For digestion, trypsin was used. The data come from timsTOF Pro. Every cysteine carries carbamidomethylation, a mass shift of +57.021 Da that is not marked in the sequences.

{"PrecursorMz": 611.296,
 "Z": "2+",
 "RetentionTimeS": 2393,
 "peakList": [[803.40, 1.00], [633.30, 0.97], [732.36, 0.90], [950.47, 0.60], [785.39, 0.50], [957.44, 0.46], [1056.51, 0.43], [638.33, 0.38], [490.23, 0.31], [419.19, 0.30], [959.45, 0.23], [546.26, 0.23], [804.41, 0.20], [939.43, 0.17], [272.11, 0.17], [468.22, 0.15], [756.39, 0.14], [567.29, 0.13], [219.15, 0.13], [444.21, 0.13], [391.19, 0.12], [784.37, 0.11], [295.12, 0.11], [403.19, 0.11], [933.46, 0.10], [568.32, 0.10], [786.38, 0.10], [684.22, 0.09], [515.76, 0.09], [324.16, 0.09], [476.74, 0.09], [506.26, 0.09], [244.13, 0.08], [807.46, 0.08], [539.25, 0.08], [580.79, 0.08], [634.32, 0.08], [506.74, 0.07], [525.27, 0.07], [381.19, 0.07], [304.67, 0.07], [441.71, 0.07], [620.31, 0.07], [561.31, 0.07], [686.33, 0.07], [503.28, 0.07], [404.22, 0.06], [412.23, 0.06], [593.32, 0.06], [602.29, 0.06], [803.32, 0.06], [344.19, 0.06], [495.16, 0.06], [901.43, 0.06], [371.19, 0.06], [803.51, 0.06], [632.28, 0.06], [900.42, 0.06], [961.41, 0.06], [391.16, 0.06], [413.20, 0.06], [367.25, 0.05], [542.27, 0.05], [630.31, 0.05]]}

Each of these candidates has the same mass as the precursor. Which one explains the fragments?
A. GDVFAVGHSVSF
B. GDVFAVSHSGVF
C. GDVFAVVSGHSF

B, namely GDVFAVSHSGVF.

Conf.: very high, 99%
Peaks accounted for: 803.40 (y8), 633.30 (y6), 732.36 (y7), 950.47 (y9), 785.39 (y8-H2O), 957.44 (b10), 1056.51 (b11), 490.23 (b5), 419.19 (b4), 546.26 (y5), 939.43 (b10-H2O), 391.19 (y4-H2O), 244.13 (a3), 525.27 (y10(2+)), 381.19 (HSGV internal), 441.71 (b9-H2O(2+)), 602.29 (precursor-H2O(2+)), 900.42 (b9)